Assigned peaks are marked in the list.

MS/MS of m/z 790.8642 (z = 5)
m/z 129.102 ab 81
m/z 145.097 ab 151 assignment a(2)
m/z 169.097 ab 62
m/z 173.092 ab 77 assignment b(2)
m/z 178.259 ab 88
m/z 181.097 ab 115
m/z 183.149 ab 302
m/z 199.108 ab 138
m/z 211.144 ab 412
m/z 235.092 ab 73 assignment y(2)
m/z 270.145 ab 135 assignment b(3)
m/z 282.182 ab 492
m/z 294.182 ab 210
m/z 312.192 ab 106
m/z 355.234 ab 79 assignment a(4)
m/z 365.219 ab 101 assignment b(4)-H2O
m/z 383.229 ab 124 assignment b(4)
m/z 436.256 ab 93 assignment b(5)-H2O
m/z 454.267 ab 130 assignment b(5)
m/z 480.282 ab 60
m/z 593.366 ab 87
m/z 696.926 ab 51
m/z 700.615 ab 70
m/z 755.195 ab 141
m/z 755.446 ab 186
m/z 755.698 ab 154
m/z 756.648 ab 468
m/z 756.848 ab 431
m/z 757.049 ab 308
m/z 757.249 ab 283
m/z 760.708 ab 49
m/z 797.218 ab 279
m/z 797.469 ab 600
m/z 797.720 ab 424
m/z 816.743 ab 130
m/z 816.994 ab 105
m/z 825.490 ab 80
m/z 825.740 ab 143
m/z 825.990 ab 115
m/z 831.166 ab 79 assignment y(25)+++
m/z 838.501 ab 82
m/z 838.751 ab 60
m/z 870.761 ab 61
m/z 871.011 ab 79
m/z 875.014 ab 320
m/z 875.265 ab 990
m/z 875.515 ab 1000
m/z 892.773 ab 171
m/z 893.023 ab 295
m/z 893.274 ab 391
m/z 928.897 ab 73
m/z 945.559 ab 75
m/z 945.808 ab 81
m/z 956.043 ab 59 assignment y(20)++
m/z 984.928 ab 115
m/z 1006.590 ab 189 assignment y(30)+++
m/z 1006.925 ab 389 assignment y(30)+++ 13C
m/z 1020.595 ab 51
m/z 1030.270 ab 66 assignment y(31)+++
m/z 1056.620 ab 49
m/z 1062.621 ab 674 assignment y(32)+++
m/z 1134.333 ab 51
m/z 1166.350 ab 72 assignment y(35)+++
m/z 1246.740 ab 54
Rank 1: TAPLAPTIPAPAEKTPVKKKAKKAGATAGKRKASGPPVSE (prob. 90%)
PTMs: none
Mass error: +0.1 ppm
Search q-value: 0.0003
Source protein: Histone H1.3 (H1-3, P16402)
Position in protein: 4-43
Taxon: Homo sapiens
Observed mass: 3949.285 Da

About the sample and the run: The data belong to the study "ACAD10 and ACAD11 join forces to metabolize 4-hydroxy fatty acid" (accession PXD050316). Organism of origin: Homo sapiens. The sample: material: cell lysate affinity pull-down; extract: anti-HA pull-down. Cleaved with Glu-C. Fragmentation was carried out by HCD, with Orbitrap Fusion Lumos as the instrument.